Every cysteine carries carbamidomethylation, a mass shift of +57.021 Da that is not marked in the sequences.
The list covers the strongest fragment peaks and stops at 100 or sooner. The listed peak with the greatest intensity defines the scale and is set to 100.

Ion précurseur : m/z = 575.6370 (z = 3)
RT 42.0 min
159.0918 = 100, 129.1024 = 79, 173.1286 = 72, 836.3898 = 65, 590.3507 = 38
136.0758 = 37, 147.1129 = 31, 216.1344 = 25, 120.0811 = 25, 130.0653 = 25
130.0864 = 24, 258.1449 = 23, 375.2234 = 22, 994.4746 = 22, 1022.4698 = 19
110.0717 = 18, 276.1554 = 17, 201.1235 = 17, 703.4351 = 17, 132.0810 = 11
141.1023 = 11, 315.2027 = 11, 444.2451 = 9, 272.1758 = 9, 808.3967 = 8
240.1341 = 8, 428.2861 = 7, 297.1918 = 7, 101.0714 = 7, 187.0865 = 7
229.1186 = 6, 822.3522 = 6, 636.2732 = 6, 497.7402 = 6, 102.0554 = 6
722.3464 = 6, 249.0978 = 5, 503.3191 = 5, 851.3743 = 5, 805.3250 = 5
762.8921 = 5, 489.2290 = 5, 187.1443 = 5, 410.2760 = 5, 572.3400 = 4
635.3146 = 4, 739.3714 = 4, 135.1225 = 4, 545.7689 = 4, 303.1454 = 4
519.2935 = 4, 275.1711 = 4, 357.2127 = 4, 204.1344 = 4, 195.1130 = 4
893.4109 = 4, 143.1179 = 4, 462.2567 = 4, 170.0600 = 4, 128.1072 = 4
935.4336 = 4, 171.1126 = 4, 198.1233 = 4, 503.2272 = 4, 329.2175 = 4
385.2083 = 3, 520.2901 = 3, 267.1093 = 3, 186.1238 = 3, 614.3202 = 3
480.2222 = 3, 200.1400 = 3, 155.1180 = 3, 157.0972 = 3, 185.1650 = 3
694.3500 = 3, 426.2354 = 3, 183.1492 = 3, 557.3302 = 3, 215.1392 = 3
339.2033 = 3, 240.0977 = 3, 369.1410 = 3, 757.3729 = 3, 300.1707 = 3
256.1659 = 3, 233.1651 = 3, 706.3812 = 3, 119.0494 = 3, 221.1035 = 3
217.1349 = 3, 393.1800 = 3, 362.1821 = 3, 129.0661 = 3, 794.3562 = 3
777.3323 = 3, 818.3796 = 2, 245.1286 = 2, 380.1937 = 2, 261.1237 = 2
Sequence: SLYRDSNWISKVEK
Chance of being right: 0.99
PTMs: none
Monoisotopic mass: 1723.8893 Da
Mass error: -0.1 ppm
Matched intensity: 70%
Bond coverage: 11 of 13
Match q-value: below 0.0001
Source protein: Transferrin receptor protein 1 (Tfrc, Q62351)
Location: 524-537
Taxon: Mus musculus
Precursor neutral mass: 1723.889 Da
Fragment assignments:
159.0918  immonium W
129.1024  y1-18
173.1286  a2
836.3898  b7
590.3507  y5
136.0758  immonium Y
147.1129  y1
216.1344  int. SK
130.0864  y1-17
258.1449  y2-18
375.2234  y3
994.4746  a8
1022.4698  b8
276.1554  y2
201.1235  b2
703.4351  y6
315.2027  int. SKV
444.2451  int. SKVE
272.1758  int. WI-28
808.3967  a7
428.2861  int. ISKV
297.1918  int. SKV-18
229.1186  int. VE
102.0554  immonium E
722.3464  b6
503.3191  y4
762.8921  y12(2+)
572.3400  y5-18
635.3146  b5
357.2127  y3-18
198.1233  int. SK-18
503.2272  b8-17(2+)
329.2175  int. ISK
520.2901  b4
694.3500  a6
300.1707  int. WI
818.3796  b7-18

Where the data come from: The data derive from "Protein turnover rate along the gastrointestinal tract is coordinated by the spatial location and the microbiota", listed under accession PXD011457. Organism of origin: Mus musculus. Conditions of this sample: fraction: SAX fraction pH 3. Proteolysis was carried out with trypsin. Fragmented using HCD.